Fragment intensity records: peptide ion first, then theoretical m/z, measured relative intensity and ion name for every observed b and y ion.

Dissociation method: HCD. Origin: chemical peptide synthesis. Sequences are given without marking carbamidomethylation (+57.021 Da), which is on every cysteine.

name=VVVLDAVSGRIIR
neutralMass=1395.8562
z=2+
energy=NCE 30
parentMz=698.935
   Ion m/z   Int. (%) annotation
--------------------------------
   175.119         39         y1
   199.144         26         b2
   288.203         19         y2
   298.213         19         b3
   400.759          2       y7++
   401.287          3         y3
   411.297          2         b4
   436.277        100       y8++
   493.791          4       y9++
   526.324          2         b5
   550.333          5      y10++
   599.867         20      y11++
   649.401          5      y12++
   701.442          5         y6
   800.510          2         y7
   871.547          6         y8
   996.584          4        b10
  1109.668          2        b11
  1222.752         16        b12

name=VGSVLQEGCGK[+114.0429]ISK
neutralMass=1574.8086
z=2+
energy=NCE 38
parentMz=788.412
   Ion m/z   Int. (%) annotation
--------------------------------
   147.113         20         y1
   157.097         39         b2
   234.145         40         y2
   244.129        100         b3
   343.198         12         b4
   347.229         24         y3
   456.282          4         b5
   589.367         21         y4
   646.388         32         y5
   806.419         24         y6
   863.440         68         y7
   992.483         57         y8
  1120.542         22         y9
  1233.626         32        y10

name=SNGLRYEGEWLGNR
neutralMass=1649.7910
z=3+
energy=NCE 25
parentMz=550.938
   Ion m/z   Int. (%) annotation
--------------------------------
   175.119          4         y1
   202.082         19         b2
   230.137          8       y4++
   259.104          4         b3
   289.162          3         y2
   323.177         17       y5++
   346.183        100         y3
   410.701          2       b7++
   439.212          1       b8++
   459.267         66         y4
   480.730          1       y8++
   503.733          6       b9++
   528.289          2         b5
   596.773         13      b10++
   640.313         10      y10++
   645.347         36         y5
   653.315          5      b11++
   696.855          9      y11++
   725.365         86      y12++
   774.389          4         y6
   782.387          8      y13++
   820.395          5         b7
   831.411          8         y7
   877.416          5         b8
  1006.459         31         b9
  1192.538         10        b10

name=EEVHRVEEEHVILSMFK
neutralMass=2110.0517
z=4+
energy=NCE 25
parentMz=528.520
   Ion m/z   Int. (%) annotation
--------------------------------
   147.113         11         y1
   425.530         22     b10+++
   496.248         11     b12+++
   512.254         33         y4
   539.620         22     y13+++
   585.307         44     y14+++
   618.329         56     y15+++
   625.338        100         y5
   637.792         56      b10++
   687.326         22      b11++
   738.422         56         y6

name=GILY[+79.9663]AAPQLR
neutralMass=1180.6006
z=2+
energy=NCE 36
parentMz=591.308
   Ion m/z   Int. (%) annotation
--------------------------------
   171.113         25         b2
   175.119         22         y1
   284.197         11         b3
   288.203          7         y2
   416.262          3         y3
   506.255         20       y8++
   513.314        100         y4
   527.227          5         b4
   584.352         47         y5
   598.264          1         b5
   655.389        100         y6
   898.418         86         y7
  1011.502         27         y8

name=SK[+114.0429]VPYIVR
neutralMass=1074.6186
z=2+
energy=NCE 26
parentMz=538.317
   Ion m/z   Int. (%) annotation
--------------------------------
   175.119          3         y1
   274.187          3         y2
   324.197          1       y5++
   330.177         18         b2
   387.271          2         y3
   429.246         38         b3
   494.801          2       y7++
   550.335          2         y4
   647.388        100         y5
   746.456         47         y6
   802.446          1         b6
   901.514          1         b7

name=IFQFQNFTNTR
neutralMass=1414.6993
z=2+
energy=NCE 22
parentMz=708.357
   Ion m/z   Int. (%) annotation
--------------------------------
   175.119          9         y1
   261.160         42         b2
   276.167         16         y2
   389.218         69         b3
   390.210         25         y3
   440.717          2       y7++
   491.257         43         y4
   514.251          3       y8++
   536.287         19         b4
   578.281         92       y9++
   638.326         27         y5
   651.815         44      y10++
   664.345         17         b5
   752.369         60         y6
   778.388          8         b6
   880.427         62         y7
   925.457          7         b7
  1026.504          4         b8
  1027.496        100         y8
  1140.547          3         b9
  1155.554         48         y9
  1241.595          3        b10
  1302.623          4        y10

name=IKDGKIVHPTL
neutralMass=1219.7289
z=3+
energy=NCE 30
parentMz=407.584
   Ion m/z   Int. (%) annotation
--------------------------------
   132.102         73         y1
   233.150         37         y2
   242.186         23         b2
   271.668          3       b5++
   330.202        100         y3
   357.213         35         b3
   404.258          3       y7++
   414.235         10         b4
   432.769         20       y8++
   446.274         26       b8++
   467.261         11         y4
   490.282         16       y9++
   494.801          6       b9++
   542.330         16         b5
   545.324         31      b10++
   554.330         48      y10++
   566.330         13         y5
   679.414         15         y6
   864.530          5         y8
   891.541          7         b8
   979.557          7         y9

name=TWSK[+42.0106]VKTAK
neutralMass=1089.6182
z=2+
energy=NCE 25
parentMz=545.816
   Ion m/z   Int. (%) annotation
--------------------------------
   147.113         24         y1
   218.150          4         y2
   288.134         42         b2
   319.198          4         y3
   402.253          9       y7++
   447.293          9         y4
   495.293         16       y8++
   644.340          3         b5
   716.466         16         y6
   803.499        100         y7
   873.483          3         b7
   944.520         12         b8

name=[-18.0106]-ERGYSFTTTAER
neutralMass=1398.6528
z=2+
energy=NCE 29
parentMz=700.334
   Ion m/z   Int. (%) annotation
--------------------------------
   268.140         50         b2
   304.162          6         y2
   325.162          6         b3
   375.199         10         y3
   412.190          3       b7++
   476.246         13         y4
   488.225          4         b4
   513.238          1       b9++
   575.257          5         b5
   577.294         22         y5
   644.818          1      y11++
   678.342        100         y6
   722.326          9         b6
   823.373          7         b7
   825.410         17         y7
   912.442         20         y8
   924.421          6         b8
  1025.469          7         b9
  1075.505          5         y9
  1096.506          9        b10
  1132.527         24        y10
  1225.548         28        b11

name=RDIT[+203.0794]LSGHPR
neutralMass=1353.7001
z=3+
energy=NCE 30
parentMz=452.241
   Ion m/z   Int. (%) annotation
--------------------------------
   175.119         51         y1
   205.119         10       y3++
   233.630         10       y4++
   272.135         55         b2
   272.172         91         y2
   277.146         18       y5++
   333.688          4       y6++
   385.219         41         b3
   409.231         18         y3
   466.252         43         y4
   553.284        100         y5
   666.368         24         y6

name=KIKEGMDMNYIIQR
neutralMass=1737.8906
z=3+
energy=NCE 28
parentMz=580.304
   Ion m/z   Int. (%) annotation
--------------------------------
   175.119         19         y1
   208.634          2       y3++
   242.186          8         b2
   265.176          6       y4++
   303.178         21         y2
   346.708          6       y5++
   401.710         15       b7++
   403.730          2       y6++
   416.262        100         y3
   467.230          7       b8++
   524.252         22       b9++
   529.346         86         y4
   556.345          2         b5
   592.284         13       y9++
   605.783         18      b10++
   662.325          7      b11++
   687.386          5         b6
   692.409         51         y5
   749.363          8      y12++
   802.413         14         b7
   805.905          9      y13++
   806.452         29         y6
   933.453          8         b8
   937.492          6         y7
  1047.496          8         b9
  1052.519          2         y8
  1210.559          3        b10

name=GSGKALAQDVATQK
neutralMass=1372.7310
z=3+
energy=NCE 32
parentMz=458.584
   Ion m/z   Int. (%) annotation
--------------------------------
   145.061         23         b2
   147.113         20         y1
   257.653          2       b6++
   273.666          3       y5++
   275.171         20         y2
   293.171          9       b7++
   330.177          6         b4
   357.201          3       b8++
   376.219         45         y3
   395.209          2       y7++
   401.214         22         b5
   414.714          4       b9++
   447.256        100         y4
   514.298         52         b6
   546.325         37         y5
   550.291          3      b12++
   585.336         52         b7
   615.346          5      y12++
   661.352         62         y6
   713.394          5         b8
   789.410          7         y7
   828.421         32         b9
   860.447          5         y8
   973.531          3         y9
  1044.568          4        y10

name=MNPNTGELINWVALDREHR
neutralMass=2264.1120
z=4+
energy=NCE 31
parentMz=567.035
   Ion m/z   Int. (%) annotation
--------------------------------
   175.119         13         y1
   246.091         11         b2
   299.164          7       y4++
   312.178         13         y2
   413.220          2       y6++
   441.220          2         y3
   448.738         18       y7++
   498.273         28       y8++
   558.234          2         b5
   591.312         35       y9++
   597.322          5         y4
   615.255          2         b6
   648.334        100      y10++
   674.017          6     y17+++
   704.876         32      y11++
   744.298         13         b7
   761.418         11      y12++
   825.939          4      y13++
   854.450          6      y14++
   857.382         11         b8
   896.470          2         y7
   904.974          6      y15++
   961.995          4      y16++